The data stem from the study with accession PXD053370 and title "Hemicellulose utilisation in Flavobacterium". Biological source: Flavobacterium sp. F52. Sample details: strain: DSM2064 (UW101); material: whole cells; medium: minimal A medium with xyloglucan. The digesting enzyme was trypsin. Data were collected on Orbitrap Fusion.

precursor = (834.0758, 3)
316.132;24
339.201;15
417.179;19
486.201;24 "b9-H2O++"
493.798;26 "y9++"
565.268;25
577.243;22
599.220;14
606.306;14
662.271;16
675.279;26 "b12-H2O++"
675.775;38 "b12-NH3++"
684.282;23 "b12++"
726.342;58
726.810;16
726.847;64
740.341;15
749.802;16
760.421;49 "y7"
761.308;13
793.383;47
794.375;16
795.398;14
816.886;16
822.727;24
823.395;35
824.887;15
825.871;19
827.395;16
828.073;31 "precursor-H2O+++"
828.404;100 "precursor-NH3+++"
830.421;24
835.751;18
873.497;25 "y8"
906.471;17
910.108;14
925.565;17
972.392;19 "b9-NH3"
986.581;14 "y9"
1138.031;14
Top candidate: QSDSGKEQEYNTFLLNELVSAK, probability 60%
Measured neutral mass: 2499.206 Da